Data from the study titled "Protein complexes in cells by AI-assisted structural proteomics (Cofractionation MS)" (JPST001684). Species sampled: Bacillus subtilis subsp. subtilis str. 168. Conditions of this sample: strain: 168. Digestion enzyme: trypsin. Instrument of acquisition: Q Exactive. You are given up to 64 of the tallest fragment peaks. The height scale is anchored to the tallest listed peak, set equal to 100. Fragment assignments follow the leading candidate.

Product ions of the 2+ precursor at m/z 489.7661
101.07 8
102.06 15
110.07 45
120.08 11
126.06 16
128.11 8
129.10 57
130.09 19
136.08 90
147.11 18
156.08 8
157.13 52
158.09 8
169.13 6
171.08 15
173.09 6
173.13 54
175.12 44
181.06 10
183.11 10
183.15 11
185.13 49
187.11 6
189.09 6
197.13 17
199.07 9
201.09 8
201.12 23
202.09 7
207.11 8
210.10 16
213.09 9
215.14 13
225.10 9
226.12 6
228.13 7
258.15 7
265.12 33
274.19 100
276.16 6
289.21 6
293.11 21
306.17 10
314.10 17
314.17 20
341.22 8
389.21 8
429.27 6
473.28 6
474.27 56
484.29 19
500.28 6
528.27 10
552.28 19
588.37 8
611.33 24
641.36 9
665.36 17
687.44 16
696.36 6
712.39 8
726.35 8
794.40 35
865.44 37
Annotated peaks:
175.12 → y1
274.19 → y2
389.21 → y3
552.28 → y4
665.36 → y5
794.40 → y6
865.44 → y7
185.13 → b2
314.17 → b3
158.09 → y1-NH3
157.13 → a2
102.06 → imm. E
136.08 → imm. Y
Peptide call: IAEIYDVR [99%]
Bond coverage: 7 of 7
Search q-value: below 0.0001
From protein: Gluconate operon transcriptional repressor (gntR, P10585)
Order taken from the database: none